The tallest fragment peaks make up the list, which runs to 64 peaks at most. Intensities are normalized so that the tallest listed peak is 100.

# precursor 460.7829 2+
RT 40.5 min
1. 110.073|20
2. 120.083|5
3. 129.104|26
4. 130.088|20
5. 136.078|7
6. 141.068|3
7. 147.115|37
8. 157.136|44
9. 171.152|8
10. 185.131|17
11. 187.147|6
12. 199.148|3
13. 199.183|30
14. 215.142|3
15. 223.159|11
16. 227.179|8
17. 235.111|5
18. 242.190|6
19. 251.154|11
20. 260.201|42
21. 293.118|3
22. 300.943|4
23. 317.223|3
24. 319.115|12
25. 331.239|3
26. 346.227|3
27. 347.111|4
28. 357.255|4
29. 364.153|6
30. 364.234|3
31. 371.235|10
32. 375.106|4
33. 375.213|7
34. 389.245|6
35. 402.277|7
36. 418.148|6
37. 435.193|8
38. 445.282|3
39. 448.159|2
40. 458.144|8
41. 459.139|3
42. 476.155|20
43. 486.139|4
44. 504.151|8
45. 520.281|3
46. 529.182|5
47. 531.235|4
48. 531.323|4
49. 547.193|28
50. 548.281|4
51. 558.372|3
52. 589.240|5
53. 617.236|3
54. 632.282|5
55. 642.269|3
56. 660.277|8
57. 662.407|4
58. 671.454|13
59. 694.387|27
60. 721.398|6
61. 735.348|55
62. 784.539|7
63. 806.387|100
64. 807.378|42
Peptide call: ILYEAAIK
Reliability: high
Modifications: none; Formula: C44H73N9O12; Intensity explained: 29%; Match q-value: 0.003; Observed mass: 919.551 Da; Order not fixed by the main ion series: none
Peak identities: y1 (147.12), y2 (260.20), y3 (331.24), y4 (402.28), y5 (531.32), y6 (694.39), b2 (227.18), y1-H2O (129.10), y1-NH3 (130.09), y2-H2O (242.19), a2 (199.18), internal-YEA (364.15), internal-YEAA (435.19), immonium Y (136.08)

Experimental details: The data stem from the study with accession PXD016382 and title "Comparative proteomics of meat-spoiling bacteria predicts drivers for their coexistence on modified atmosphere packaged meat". Digestion protease: trypsin. Setup: Q Exactive HF-X, HCD.